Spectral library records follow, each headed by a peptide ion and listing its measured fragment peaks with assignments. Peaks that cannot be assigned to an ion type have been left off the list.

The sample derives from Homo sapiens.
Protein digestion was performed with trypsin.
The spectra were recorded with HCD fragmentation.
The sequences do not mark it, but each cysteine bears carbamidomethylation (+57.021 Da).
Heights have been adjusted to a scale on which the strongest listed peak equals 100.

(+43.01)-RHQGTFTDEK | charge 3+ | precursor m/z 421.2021
{101.071, 30} imm. Q
{101.108, 6} imm. K
{102.055, 23} imm. E
{110.072, 52} imm. H
{120.081, 55} imm. F
{129.102, 83} y1-H2O
{130.086, 41} y1-NH3
{131.081, 7} int(GT-CO)
{147.113, 51} y1
{159.077, 12} int(GT)
{169.090, 13} b2++
{200.114, 16} b1
{217.082, 14} int(TD)
{233.119, 47} b3++
{258.144, 100} y2-H2O
{261.630, 47} b4++
{276.155, 78} y2
{303.148, 37} b5-H2O++
{312.153, 32} b5++
{320.148, 28} y5++
{337.172, 50} b2
{385.687, 14} b6++
{391.179, 16} y3
{415.197, 29} precursor-H2O+++
{415.529, 37} precursor-NH3+++
{454.210, 13} y8-H2O++
{465.235, 7} b3
{484.720, 31} b8-H2O++
{485.215, 28} b8-NH3++
{492.230, 41} y4
{493.725, 44} b8++
{522.252, 12} b4
{605.286, 13} b5-H2O
{623.303, 16} b5
{639.298, 43} y5
{740.342, 13} y6
{797.367, 18} y7
Est. probability: 99%